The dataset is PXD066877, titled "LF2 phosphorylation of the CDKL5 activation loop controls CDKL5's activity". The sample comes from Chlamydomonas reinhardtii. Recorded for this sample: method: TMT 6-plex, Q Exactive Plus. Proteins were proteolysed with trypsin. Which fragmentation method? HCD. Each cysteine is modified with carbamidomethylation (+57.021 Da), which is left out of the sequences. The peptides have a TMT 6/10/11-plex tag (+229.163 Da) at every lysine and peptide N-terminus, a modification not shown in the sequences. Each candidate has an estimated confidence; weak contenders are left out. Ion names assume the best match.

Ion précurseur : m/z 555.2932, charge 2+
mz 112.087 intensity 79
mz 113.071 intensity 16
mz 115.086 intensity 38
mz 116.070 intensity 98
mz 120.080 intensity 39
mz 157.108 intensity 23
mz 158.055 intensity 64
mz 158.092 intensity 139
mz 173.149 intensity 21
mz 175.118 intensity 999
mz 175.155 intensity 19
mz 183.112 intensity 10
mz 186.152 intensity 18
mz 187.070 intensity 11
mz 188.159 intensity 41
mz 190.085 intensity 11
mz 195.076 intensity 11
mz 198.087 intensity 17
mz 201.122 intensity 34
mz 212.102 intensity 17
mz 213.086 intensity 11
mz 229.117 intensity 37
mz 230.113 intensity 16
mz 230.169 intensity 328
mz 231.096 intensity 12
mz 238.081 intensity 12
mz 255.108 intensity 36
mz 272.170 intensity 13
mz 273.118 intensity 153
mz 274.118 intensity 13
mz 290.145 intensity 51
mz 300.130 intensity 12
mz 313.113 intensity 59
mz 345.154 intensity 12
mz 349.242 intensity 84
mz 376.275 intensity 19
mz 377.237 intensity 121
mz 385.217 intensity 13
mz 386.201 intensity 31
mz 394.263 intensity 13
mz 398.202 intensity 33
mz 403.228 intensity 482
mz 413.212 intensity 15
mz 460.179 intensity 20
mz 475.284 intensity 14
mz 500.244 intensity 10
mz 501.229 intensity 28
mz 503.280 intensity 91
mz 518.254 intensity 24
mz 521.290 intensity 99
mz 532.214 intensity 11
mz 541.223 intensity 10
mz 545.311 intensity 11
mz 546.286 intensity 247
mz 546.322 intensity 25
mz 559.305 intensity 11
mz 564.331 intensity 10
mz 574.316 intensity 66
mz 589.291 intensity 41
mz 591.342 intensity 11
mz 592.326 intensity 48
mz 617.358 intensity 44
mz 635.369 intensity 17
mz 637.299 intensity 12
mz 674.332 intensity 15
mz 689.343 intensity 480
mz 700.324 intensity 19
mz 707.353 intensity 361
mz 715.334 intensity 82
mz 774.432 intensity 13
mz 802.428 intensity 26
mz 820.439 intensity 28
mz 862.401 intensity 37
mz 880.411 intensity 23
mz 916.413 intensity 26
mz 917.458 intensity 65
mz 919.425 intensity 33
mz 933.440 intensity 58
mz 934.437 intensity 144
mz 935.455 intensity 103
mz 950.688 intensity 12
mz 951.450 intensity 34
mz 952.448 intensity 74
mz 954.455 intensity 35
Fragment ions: 175.118 -> y1 +R, 290.145 -> y2 +D, 403.228 -> y3 +I, 518.254 -> y4 +D, 589.291 -> y5 +A, 521.290 -> b2 +YQ, 592.326 -> b3 +A, 707.353 -> b4 +D, 820.439 -> b5 +I, 935.455 -> b6 +D, 157.108 -> y1-H2O, 158.092 -> y1-NH3, 273.118 -> y2-NH3, 385.217 -> y3-H2O, 386.201 -> y3-NH3, 500.244 -> y4-H2O, 501.229 -> y4-NH3, 700.324 -> y6-NH3, 503.280 -> b2-H2O, 574.316 -> b3-H2O, 689.343 -> b4-H2O, 802.428 -> b5-H2O, 917.458 -> b6-H2O, 564.331 -> a3, 546.286 -> precursor-H2O^2+, 187.070 -> int AD, 201.122 -> int DI-CO, 229.117 -> int DI, 112.087 -> imm. R-NH3, 230.169 -> cleaved tag
Putative peptide: YQADIDR
Probability: 99%
Mods: only the fixed ones | Theoretical neutral mass: 1108.5716 Da | Cleavages seen: 5 of 6 | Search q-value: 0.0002 | Neutral mass: 1108.572 Da | Residues the ladder does not order: Y1-Q2